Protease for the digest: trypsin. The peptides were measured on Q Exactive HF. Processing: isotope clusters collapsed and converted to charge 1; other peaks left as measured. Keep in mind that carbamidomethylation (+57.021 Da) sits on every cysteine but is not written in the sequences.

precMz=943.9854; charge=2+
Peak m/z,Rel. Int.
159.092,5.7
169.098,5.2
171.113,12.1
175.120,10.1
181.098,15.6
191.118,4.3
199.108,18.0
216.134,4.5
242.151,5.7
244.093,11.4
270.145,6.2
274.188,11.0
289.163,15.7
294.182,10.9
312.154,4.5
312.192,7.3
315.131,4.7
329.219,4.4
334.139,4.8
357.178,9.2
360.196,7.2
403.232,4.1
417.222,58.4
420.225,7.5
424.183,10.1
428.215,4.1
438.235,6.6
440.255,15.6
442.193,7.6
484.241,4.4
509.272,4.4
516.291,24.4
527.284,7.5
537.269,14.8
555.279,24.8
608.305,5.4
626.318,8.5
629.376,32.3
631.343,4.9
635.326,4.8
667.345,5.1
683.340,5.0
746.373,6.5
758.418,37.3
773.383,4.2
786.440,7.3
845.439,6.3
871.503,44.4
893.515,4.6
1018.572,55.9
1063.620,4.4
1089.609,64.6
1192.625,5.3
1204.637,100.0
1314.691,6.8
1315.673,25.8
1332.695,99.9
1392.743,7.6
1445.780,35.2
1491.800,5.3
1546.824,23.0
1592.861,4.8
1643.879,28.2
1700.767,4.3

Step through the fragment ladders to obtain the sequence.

In neutral form, the 2+ precursor at m/z 943.9854 has a mass of 1885.956 Da.

Reading from the C-terminal end, the y series starts at water plus a proton (19.018):
y1 175.120: +156.102 = R
y ion 289.163: +114.043 = possibly N, or G + G
y ion 360.196: +71.033 = A
y ion 417.222: +57.026 = G
y ion 516.291: +99.069 = V
y ion 629.376: +113.085 = L/I
y ion 758.418: +129.042 = E
y ion 871.503: +113.085 = L/I
y ion 1018.572: +147.069 = F
y ion 1089.609: +71.037 = A
y ion 1204.637: +115.028 = D
y ion 1332.695: +128.058 = Q
y ion 1445.780: +113.085 = L/I
y ion 1546.824: +101.044 = T
y ion 1643.879: +97.055 = P
Interval from the last y ion to the full peptide (MH+): 243.08 = maybe D + Q, or E + N, or G + W; order not shown

In the b series, reading runs from the N-terminus and begins at a proton (1.007):
b ion 244.093: +243.086 = maybe D + Q, or E + N, or G + W; order not shown
b ion 442.193: +198.100 = maybe P + T; order not shown
b ion 555.279: +113.086 = L/I
b ion 683.340: +128.061 = Q

These singly charged ions give only part of the sequence: {243.086}PTLQDAFLELVGA{114.043}R. L is written for L/I.

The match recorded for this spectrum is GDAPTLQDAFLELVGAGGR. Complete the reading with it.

243.086 Da is GDA, whose residues add up to 243.086.
114.043 Da is GG, whose residues add up to 114.043.
Its calculated mass is 1885.953 Da, and the precursor gives 1885.956.

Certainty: confident, 99%
Interpreted peaks: y1 +R at 175.120; y3 +GG at 289.163; y4 +A at 360.196; y5 +G at 417.222; y6 +V at 516.291; y7 +L at 629.376; y8 +E at 758.418; y9 +L at 871.503; y10 +F at 1018.572; y11 +A at 1089.609; y12 +D at 1204.637; y13 +Q at 1332.695; y14 +L at 1445.780; y15 +T at 1546.824; y16 +P at 1643.879; b3 +GDA at 244.093; b5 +PT at 442.193; b6 +L at 555.279; b7 +Q at 683.340; y13-H2O at 1314.691; y13-NH3 at 1315.673; b5-H2O at 424.183; b6-H2O at 537.269; a6 at 527.284; internal AP at 169.098; internal PT-CO at 171.113; internal PT-H2O at 181.098; internal PT at 199.108; internal LQ at 242.151; internal APT at 270.145; internal PTL-H2O at 294.182; internal PTL at 312.192; internal QDA at 315.131; internal DAF at 334.139; internal LQD at 357.178; internal LQDA at 428.215; internal PTLQ at 440.255; internal PTLQDA at 626.318